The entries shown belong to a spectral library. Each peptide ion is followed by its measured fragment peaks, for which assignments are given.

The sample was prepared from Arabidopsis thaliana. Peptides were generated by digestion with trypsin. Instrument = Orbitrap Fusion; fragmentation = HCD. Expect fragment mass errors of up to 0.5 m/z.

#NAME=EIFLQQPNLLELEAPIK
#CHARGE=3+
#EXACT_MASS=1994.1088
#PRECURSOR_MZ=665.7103
695.50; 100
782.59; 81 <y7-NH3+>
799.53; 44 <y7+>
929.67; 33
357.30; 31 <y3+>
215.14; 27 <a2+ or y4++>
800.71; 27 <y7+ isotope>
348.21; 26
485.40; 22 <b4-H2O+>
598.44; 21
912.59; 20 <y8+>
243.15; 20 <b2+>
670.49; 18 <y6+>
922.55; 17
428.42; 16 <y4+>
468.25; 16
371.33; 14
557.49; 13 <y5+>
932.63; 13
372.20; 12
904.54; 12
1236.82; 12 <y11+>
808.46; 11
933.49; 10
212.07; 10
913.60; 10 <y8+ isotope>
325.20; 10
781.56; 10 <y7-H2O+>
1076.76; 10
1025.72; 9 <y9+>
1237.81; 9 <y11+ isotope>
1051.54; 9
496.31; 9
651.59; 9
532.11; 9
503.26; 9 <b4+>
648.47; 9
233.10; 8
211.17; 8
631.51; 8 <b5+>
678.38; 8
1069.67; 8
645.41; 8
334.11; 8
390.30; 8 <b3+>
627.39; 7
783.72; 7 <y7-NH3+ isotope>
379.09; 7
455.18; 7
671.28; 7
672.35; 7
391.09; 7
225.15; 7 <b2-H2O+>
257.21; 7
242.21; 7 <y2-H2O+>
216.18; 7
262.16; 7
729.57; 6
833.40; 6
340.18; 6
344.28; 6
389.23; 6
659.96; 6 <parent-H2O+++>
358.27; 6 <y3+ isotope>
Confidence: confident

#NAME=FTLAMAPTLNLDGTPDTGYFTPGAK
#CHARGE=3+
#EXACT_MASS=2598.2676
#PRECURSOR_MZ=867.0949
1153.75; 100 <y11+>
372.29; 65 <y4+>
1154.78; 44 <y11+ isotope>
941.57; 35 <y9+>
577.54; 35 <y11++>
840.54; 31 <y8+>
344.14; 22
568.56; 20
433.46; 20 <b4+>
841.70; 19 <y8+ isotope>
1155.81; 18
228.13; 18
654.41; 18
942.38; 17 <y9+ isotope>
1056.67; 17 <y10+>
784.55; 16
221.17; 16 <a2+>
473.32; 15 <y5+>
783.58; 15 <y7+>
943.19; 15
417.37; 14
213.16; 14
764.47; 14
610.36; 13
681.34; 13
620.34; 12 <y6+>
474.19; 12
504.40; 12
388.18; 12
578.29; 12
569.49; 11
815.56; 11 <b8-H2O+>
928.87; 11
1311.82; 11 <y13+>
249.23; 11 <b2+>
373.35; 11 <y4+ isotope>
1156.82; 11
636.24; 11
314.26; 10
1060.66; 10 <b10+>
387.20; 10
619.40; 9
1312.87; 9 <y13+ isotope>
456.14; 9
617.48; 9 <b6-H2O+>
812.54; 9
707.02; 9
782.44; 8
426.35; 8
637.41; 8
909.55; 8
399.28; 8
250.03; 8
613.62; 8
1038.56; 8 <y10-H2O+>
579.43; 8
592.31; 8
946.57; 8 <b9+>
635.39; 8 <b6+>
794.37; 8
593.55; 8
813.57; 8
725.50; 8
294.19; 7
Confidence: confident